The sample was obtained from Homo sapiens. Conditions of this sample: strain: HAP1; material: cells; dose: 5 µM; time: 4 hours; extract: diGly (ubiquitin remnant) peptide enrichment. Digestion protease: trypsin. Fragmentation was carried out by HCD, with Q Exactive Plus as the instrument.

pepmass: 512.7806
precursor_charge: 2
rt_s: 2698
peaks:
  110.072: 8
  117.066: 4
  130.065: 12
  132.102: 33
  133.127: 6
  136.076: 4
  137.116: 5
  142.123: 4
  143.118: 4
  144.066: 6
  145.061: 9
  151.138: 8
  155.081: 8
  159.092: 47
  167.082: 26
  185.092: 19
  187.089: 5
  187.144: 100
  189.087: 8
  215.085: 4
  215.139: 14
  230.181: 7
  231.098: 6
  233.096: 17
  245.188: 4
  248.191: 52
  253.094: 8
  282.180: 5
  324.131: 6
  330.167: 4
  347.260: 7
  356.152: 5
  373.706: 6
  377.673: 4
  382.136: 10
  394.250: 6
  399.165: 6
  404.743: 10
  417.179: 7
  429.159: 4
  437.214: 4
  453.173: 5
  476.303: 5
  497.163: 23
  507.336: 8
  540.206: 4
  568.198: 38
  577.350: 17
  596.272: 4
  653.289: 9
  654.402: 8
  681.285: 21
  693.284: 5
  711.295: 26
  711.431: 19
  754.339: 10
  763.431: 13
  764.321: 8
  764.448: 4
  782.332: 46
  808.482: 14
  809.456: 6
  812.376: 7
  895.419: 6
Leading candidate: DTPGFIVNR(+6.02)
Reliability: 0.85
Precursor mass error: +2.1 ppm; Backbone bonds with an ion: 5 of 8; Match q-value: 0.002; Source protein: Hydroxyacyl-coenzyme A dehydrogenase, mitochondrial (HADH, Q16836); Organism: Homo sapiens; Neutral mass: 1023.547 Da; Order not shown by the fragments: D1-T2, V7-R9
Fragment annotation: a2 = 189.087; y3 = 394.250; y7++ = 404.743; y4 = 507.336; y5 = 654.402; y6 = 711.431; y7 = 808.482